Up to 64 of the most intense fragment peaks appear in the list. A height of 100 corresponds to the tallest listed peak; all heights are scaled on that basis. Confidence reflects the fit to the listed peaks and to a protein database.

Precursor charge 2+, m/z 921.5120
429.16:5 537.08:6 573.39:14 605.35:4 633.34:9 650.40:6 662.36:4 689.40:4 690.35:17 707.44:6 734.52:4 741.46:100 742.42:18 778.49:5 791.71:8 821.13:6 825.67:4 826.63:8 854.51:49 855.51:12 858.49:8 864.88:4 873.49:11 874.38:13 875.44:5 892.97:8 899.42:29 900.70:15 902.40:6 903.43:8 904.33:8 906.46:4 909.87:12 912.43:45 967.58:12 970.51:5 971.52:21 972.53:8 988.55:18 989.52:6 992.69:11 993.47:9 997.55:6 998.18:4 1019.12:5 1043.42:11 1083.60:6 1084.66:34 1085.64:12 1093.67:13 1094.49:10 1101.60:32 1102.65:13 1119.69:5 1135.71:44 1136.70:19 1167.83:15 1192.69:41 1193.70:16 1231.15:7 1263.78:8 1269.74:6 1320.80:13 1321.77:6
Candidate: IFNFGAGPALLPAPVMAR
Probability: 99%
Mods: none
Elemental formula: C87H136N22O20S
Calculated monoisotopic mass: 1841.0022 Da
Precursor mass error: +3.9 ppm
Bonds covered: 10 of 17
Protein: Phosphoserine aminotransferase (serC, A0A1E7YNB9)
Protein's organism: Acidithiobacillus caldus
Measured neutral mass: 1841.009 Da
Order not shown by the fragments: I1-F2, P8-A9, P12-A13, P14-R18
Ions assigned:
y5+ 573.39
y7+ 741.46
y8+ 854.51
y9+ 967.58
y11+ 1135.71
y12+ 1192.69
y13+ 1263.78
y14+ 1320.80
y15++ 734.52
y16++ 791.71
b6+ 650.40
b7+ 707.44
b9+ 875.44
b10+ 988.55
b11+ 1101.60
b13+ 1269.74
b6-NH3+ 633.34
b7-H2O+ 689.40
b7-NH3+ 690.35
b9-NH3+ 858.49
b10-H2O+ 970.51
b10-NH3+ 971.52
b11-H2O+ 1083.60
b11-NH3+ 1084.66
parent-H2O++ 912.43
y7+ M+1 742.42
y8+ M+1 855.51
b10-NH3+ M+1 972.53
b10+ M+1 989.52
b11-NH3+ M+1 1085.64
b11+ M+1 1102.65
y11+ M+1 1136.70
y12+ M+1 1193.70
y14+ M+1 1321.77

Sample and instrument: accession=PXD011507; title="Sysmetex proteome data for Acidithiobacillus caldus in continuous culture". Sample source (organism): Acidithiobacillus caldus. Peptides were produced with trypsin as the protease. Fragmentation was carried out by CID, with LTQ Orbitrap Elite as the instrument. Fragment tolerance: 0.5 m/z.